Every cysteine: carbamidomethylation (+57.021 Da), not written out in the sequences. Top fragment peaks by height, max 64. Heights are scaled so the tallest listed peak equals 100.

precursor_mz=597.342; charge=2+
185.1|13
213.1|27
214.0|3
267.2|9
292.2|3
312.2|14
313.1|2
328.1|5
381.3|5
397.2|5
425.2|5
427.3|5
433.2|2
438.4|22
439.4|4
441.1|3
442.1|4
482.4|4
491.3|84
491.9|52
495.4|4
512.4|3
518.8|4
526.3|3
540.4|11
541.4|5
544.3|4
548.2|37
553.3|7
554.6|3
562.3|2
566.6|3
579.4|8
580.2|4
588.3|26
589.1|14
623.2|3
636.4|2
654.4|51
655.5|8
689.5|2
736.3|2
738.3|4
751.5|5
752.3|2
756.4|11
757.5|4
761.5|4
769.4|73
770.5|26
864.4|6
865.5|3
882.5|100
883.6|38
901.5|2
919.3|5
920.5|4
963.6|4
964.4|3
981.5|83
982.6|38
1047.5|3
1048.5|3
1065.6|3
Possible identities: none found
Observed mass: 1192.669 Da

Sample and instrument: Sample source (organism): Homo sapiens. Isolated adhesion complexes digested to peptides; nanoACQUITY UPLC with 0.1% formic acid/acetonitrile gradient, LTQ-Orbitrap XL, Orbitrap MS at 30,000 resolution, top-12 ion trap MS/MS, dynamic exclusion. Sample details: strain: BT474; material: isolated integrin-associated adhesion complexes. Expect fragment mass errors of up to 0.5 m/z.